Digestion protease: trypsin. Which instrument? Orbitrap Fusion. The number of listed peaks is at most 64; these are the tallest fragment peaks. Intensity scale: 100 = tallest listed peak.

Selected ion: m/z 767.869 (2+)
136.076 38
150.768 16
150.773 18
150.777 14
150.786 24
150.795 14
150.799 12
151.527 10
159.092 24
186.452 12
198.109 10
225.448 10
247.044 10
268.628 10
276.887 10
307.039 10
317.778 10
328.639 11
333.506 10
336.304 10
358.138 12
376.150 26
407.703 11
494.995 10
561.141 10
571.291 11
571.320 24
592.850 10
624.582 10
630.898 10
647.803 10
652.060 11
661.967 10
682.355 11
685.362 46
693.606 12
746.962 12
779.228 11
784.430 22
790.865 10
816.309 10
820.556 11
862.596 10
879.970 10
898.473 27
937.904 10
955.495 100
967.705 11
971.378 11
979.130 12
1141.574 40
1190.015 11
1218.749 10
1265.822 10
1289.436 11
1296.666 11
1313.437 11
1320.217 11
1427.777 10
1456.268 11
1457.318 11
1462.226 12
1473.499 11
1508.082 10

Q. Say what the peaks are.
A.
136.076	imm(Y)
159.092	imm(W)
376.150	b3-H2O
571.291	y10^2+
571.320	y5
685.362	y6
784.430	y7
898.473	y8
955.495	y9
1141.574	y10

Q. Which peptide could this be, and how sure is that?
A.
#1 ETYWGNVNPIGER (very high, 99%)

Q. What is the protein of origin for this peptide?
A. UDP-glucuronate decarboxylase (CHLRE_03g169400v5, A8IEW6), residues 146 to 158.

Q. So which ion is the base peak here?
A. m/z 955.495 is y9: the last 9 residues (GNVNPIGER), charge 1+.

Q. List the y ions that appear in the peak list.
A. y5, y6, y7, y8, y9 and y10.